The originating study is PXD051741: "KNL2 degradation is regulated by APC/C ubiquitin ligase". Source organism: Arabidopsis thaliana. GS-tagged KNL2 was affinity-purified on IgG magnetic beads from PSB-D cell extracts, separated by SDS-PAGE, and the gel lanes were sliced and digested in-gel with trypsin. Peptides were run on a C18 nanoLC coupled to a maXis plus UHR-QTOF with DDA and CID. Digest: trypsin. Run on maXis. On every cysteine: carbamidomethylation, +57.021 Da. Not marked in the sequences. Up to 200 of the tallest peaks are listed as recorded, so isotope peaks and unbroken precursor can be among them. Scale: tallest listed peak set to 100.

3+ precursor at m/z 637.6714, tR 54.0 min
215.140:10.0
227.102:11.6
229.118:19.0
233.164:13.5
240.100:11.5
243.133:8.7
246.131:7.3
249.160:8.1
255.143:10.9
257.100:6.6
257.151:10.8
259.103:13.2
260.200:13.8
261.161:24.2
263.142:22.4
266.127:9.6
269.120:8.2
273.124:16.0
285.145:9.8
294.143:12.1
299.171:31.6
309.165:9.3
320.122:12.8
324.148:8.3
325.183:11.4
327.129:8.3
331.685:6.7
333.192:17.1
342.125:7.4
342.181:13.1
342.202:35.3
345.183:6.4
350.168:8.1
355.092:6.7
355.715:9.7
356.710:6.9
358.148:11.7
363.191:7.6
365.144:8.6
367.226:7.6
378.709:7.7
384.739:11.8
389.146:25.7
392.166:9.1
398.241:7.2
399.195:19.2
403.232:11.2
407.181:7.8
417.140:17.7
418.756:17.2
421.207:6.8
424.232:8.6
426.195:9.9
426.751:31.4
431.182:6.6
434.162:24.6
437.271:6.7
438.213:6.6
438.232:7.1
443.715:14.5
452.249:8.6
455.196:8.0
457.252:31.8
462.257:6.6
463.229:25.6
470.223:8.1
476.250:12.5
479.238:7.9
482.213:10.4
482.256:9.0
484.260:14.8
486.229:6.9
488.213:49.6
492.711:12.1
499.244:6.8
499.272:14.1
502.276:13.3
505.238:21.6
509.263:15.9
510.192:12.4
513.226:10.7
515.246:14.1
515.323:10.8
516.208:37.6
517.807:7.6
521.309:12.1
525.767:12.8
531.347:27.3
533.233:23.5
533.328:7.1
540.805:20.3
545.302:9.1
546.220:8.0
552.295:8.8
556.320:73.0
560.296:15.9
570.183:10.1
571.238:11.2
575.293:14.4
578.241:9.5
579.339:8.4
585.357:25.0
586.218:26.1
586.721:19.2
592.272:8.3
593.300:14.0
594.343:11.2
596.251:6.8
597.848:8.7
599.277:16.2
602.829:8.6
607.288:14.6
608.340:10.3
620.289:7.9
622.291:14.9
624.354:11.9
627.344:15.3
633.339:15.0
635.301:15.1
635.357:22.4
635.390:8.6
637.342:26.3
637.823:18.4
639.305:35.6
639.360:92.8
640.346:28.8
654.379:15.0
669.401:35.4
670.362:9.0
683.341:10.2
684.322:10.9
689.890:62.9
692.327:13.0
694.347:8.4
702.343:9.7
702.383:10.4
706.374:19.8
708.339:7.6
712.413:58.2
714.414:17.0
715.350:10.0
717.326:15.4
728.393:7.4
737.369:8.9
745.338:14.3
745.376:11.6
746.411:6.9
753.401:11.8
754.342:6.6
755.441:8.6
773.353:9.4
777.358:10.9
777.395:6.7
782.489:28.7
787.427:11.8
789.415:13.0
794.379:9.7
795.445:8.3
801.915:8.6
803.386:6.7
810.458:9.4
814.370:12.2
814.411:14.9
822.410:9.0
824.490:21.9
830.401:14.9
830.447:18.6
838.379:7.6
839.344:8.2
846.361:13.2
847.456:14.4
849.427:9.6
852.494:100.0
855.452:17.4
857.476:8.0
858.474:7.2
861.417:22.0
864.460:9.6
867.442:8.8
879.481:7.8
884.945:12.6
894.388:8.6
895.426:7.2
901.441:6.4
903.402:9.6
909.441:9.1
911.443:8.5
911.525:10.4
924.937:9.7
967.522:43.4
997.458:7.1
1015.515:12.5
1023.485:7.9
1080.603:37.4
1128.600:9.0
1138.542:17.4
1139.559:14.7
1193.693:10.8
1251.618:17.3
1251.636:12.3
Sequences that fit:
* FGDNVGQLLDPSHASILK [99%]
Formula: C85H135N23O27
Calculated monoisotopic mass: 1909.9898 Da
Share of listed intensity explained: 23%
Backbone bonds with an ion: 10 of 17
Residues the ladder does not order: F1-D3, G6-Q7, S12-H13, A14-I16, L17-K18
Fragment annotation: 260.200 y2; 299.171 internal GQL; 320.122 b3; 342.202 internal LLD; 398.241 internal VGQL; 399.195 internal NVGQ; 417.140 b4-NH3; 426.751 y8++; 434.162 b4; 484.260 y9++; 505.238 a5; 516.208 b5-NH3; 531.347 y5; 533.233 b5; 540.805 y10++; 593.300 internal PSHASI; 689.890 y13++; 755.441 y7; 787.427 y15-H2O++; 814.370 b8-NH3; 852.494 y8; 967.522 y9; 1080.603 y10; 1138.542 b11-H2O; 1139.559 b11-NH3; 1193.693 y11